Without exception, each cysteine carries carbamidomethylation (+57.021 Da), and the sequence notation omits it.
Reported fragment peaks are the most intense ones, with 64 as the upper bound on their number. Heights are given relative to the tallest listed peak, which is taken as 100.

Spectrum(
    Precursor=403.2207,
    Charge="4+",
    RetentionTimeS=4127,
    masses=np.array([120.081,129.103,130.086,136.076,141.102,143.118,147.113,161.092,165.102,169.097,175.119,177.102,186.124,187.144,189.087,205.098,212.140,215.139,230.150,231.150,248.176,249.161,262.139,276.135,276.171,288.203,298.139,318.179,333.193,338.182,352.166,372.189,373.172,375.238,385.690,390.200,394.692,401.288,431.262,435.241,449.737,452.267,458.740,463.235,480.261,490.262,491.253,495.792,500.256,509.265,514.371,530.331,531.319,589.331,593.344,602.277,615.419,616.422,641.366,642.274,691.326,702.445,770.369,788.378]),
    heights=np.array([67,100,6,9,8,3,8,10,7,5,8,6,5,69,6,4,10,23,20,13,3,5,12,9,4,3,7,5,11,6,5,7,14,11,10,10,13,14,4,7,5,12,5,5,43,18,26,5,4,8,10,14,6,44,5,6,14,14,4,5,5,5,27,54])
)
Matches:
- KFGFITKPAETQDK (confidence 99%)
Formula: C74H116N18O22
Theoretical neutral mass: 1608.8512 Da
Error: +1.6 ppm
Matched intensity: 69%
Organism: Saccharomyces cerevisiae
Neutral mass: 1608.854 Da
Residues the ladder does not order: K1-F2, E10-T11
Marked peaks: 129.103 (y1-H2O); 187.144 (int. IT-CO); 120.081 (imm(F)); 788.378 (y7); 480.261 (b4); 770.369 (y7-H2O); 215.139 (int. IT); 230.150 (int. TK); 373.172 (y3-NH3); 394.692 (y7++); 262.139 (y2); 452.267 (a4); 333.193 (b3); 390.200 (y3); 385.690 (y7-H2O++); 212.140 (int. TK-H2O); 141.102 (int. PA-CO); 147.113 (y1); 509.265 (y9++); 372.189 (y3-H2O); 298.139 (int. PAE); 130.086 (y1-NH3); 177.102 (int. FG-CO); 602.277 (y5-H2O); 169.097 (int. PA); 458.740 (y8++); 463.235 (b4-NH3); 593.344 (b5); 352.166 (int. FGF); 318.179 (int. GFI); 495.792 (b9++); 449.737 (y8-H2O++); 642.274 (int. PAETQD); 691.326 (y6); 500.256 (y9-H2O++); 276.171 (b2); 205.098 (int. FG); 248.176 (a2)

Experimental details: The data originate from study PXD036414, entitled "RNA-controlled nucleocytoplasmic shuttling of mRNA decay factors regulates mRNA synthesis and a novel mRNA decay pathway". Sample organism: Saccharomyces cerevisiae. The study asks how nucleocytoplasmic shuttling of the yeast mRNA decay factor Xrn1, imported by the karyopherin Kap120 through two nuclear localization sequences, controls mRNA synthesis and decay. Proteomics runs profile the interactome of FLAG-tagged Xrn1 purified from yeast. Sample conditions: treatment: anti-FLAG pull-down (bait Xrn1-FLAG); extract: SDS-PAGE in-gel tryptic digest. Proteins were proteolysed with trypsin. Instrument = Q Exactive; fragmentation = HCD.